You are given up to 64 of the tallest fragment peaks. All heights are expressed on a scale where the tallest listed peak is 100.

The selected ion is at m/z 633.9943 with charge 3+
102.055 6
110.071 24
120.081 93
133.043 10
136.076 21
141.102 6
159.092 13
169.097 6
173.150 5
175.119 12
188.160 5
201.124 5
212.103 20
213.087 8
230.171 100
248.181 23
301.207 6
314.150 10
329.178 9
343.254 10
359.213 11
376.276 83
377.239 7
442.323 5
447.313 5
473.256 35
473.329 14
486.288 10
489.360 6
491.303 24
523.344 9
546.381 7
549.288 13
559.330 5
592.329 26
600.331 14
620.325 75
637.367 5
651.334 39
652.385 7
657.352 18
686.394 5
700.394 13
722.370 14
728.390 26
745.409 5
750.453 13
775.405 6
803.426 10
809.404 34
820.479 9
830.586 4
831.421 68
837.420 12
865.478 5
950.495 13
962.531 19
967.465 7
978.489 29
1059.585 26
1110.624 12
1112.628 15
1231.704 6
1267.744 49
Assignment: (+229.16)-ENFPNFLSAC(+57.02)DK(+229.16), probability 0.99
Modifications: a TMT 6/10/11-plex tag on the N-terminus, carbamidomethylation on C10 and a TMT 6/10/11-plex tag on K12
Chemical formula: C79[13C]8H132N18[15N]2O25S
Theoretical neutral mass: 1898.9602 Da
Explained intensity: 57%
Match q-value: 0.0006
Stretches of unproven order: P4-N5
Peak labels:
102.06,Imm-E
120.08,Imm-F
133.04,Imm-C(cam)
201.12,int(LS)
212.10,int(PN)
230.17,whole tag
359.21,b1+
376.28,y1+
473.26,b2+
491.30,y2+
592.33,a3+
620.33,b3+
651.33,y3+
722.37,y4+
803.43,a5+
809.40,y5+
831.42,b5+
950.50,p++
978.49,b6+

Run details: The origin of the sample is Homo sapiens. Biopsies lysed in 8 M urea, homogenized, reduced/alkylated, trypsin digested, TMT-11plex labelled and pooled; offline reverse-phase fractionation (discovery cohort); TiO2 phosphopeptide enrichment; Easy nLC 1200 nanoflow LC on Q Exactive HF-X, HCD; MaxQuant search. Recorded for this sample: material: esophageal biopsy; multiplexed: Barrett's esophagus, paired adjacent normal and non-Barrett's control biopsies. The protease used was trypsin. Measurements were performed with Q Exactive HF-X as the instrument. These are deconvoluted peaks, so an ion of higher charge, the precursor included, can appear at its 1+ m/z.